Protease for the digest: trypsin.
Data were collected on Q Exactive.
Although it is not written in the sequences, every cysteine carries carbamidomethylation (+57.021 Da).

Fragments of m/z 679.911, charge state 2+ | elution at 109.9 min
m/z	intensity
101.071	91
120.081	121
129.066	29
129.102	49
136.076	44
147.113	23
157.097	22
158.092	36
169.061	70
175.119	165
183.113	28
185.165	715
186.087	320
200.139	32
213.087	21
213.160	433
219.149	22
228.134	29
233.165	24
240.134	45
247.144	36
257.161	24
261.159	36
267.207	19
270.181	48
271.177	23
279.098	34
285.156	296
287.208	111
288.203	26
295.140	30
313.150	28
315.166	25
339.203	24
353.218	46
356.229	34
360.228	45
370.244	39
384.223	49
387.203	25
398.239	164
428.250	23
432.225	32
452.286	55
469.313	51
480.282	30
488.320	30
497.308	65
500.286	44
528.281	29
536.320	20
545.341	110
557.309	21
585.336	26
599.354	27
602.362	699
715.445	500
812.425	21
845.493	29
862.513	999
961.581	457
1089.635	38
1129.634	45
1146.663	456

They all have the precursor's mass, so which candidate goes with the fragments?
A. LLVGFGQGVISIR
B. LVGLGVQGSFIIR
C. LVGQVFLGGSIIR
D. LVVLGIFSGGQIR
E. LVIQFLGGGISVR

C

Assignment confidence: 0.99
Fragment assignments: 101.071: immonium Q; 120.081: immonium F; 129.102: internal-VG-28; 157.097: internal-VG; 158.092: y1-17; 175.119: y1; 185.165: a2; 186.087: internal-GQ; 200.139: internal-QV-28; 213.160: b2; 219.149: internal-VF-28; 228.134: internal-QV; 233.165: internal-FL-28; 247.144: internal-VF; 261.159: internal-FL; 270.181: b3; 271.177: y2-17; 285.156: internal-VGQ; 288.203: y2; 315.166: internal-LGGS; 360.228: internal-VFL; 370.244: a4; 384.223: internal-VGQV; 398.239: b4; 432.225: internal-GQVF; 469.313: a5; 480.282: b5-17; 488.320: y4; 497.308: b5; 536.320: y10-18(2+); 545.341: y5; 585.336: y6-17; 602.362: y6; 715.445: y7; 845.493: y8-17; 862.513: y8; 961.581: y9; 1089.635: y10; 1129.634: y11-17; 1146.663: y11